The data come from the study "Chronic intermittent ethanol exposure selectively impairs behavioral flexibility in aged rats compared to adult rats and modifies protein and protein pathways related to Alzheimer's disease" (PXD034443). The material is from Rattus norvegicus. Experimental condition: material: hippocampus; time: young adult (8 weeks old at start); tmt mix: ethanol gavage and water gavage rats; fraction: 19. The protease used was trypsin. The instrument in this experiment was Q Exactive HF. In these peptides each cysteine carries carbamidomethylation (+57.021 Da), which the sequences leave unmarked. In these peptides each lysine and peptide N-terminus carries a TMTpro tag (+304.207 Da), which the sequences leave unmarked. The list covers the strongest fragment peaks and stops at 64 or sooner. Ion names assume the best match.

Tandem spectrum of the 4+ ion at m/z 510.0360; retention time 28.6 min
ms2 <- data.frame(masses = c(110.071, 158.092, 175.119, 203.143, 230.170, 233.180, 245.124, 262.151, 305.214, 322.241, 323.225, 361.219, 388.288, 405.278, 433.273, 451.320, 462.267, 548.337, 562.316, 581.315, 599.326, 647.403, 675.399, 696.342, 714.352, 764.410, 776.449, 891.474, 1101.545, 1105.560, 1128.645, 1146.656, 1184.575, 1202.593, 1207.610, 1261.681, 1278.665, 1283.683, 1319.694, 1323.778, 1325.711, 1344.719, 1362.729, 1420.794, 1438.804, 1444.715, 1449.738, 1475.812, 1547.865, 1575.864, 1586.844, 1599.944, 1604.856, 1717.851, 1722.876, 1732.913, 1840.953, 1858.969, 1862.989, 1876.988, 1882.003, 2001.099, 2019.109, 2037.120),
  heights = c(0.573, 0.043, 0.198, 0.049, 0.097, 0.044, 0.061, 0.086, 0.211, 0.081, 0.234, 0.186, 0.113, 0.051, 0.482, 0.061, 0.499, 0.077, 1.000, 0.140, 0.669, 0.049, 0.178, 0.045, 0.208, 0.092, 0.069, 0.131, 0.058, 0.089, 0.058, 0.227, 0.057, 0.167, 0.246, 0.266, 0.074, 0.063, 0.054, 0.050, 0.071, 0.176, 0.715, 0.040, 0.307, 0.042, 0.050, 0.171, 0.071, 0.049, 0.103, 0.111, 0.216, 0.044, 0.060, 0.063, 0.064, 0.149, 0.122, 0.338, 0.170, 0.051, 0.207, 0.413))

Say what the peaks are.
562.316 b2
1362.729 y9
599.326 y5
110.071 immonium H
462.267 y4
433.273 b1
2037.120 precursor
1438.804 b7
1261.681 y8
1146.656 y7
1604.856 y11
305.214 cleaved tag
714.352 y6
175.119 y1
361.219 y3
675.399 b3
1344.719 y9-H2O
1475.812 y10
581.315 y5-H2O
891.474 b5
1586.844 y11-H2O
764.410 internal TDKD
262.151 y2
548.337 internal DK
1547.865 a8
776.449 b4
245.124 y2-NH3
1128.645 y7-H2O
405.278 a1
1323.778 b6
1575.864 b8
647.403 a3
696.342 y6-H2O
158.092 y1-NH3
1420.794 b7-H2O

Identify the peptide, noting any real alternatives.
QEITDKDHTVSR (confidence 99%)

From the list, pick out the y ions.
y1, y2, y3, y4, y5, y6, y7, y8, y9, y10 and y11.